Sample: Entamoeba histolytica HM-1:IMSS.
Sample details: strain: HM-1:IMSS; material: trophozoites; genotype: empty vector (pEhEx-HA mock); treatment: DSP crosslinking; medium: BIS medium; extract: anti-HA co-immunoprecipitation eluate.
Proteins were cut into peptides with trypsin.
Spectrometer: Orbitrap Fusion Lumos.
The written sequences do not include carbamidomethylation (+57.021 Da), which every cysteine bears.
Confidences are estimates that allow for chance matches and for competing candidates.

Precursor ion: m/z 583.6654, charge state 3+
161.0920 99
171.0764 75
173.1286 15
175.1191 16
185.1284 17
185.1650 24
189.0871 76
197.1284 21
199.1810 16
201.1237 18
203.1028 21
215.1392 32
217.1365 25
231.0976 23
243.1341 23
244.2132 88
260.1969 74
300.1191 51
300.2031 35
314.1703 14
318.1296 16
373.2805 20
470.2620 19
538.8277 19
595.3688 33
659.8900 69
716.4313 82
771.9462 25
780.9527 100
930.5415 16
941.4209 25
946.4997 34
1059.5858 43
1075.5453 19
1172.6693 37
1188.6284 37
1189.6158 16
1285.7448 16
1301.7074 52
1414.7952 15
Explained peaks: 780.95 y13²⁺ | 161.09 a2 | 716.43 y12²⁺ | 189.09 b2 | 171.08 b2-H2O | 260.20 y2 | 659.89 y11²⁺ | 300.12 b3-H2O | 595.37 y10²⁺ | 215.14 int. TI | 771.95 y13-H2O²⁺ | 243.13 int. EL | 231.10 int. TE | 203.10 int. TE-CO | 197.13 int. TI-H2O | 373.28 y3 | 538.83 y9²⁺ | 318.13 b3
ID: STELELFRGETILLK [99%]
Modifications: none
Calculated mass: 1747.9720 Da
Mass error: +1.4 ppm
Intensity explained: 59%
Source protein: Cell division cycle protein 48, putative (EHI_045120, C4LTC5)
Observed mass: 1747.974 Da
Residues the ladder does not order: S1-T2, F7-I12, L14-K15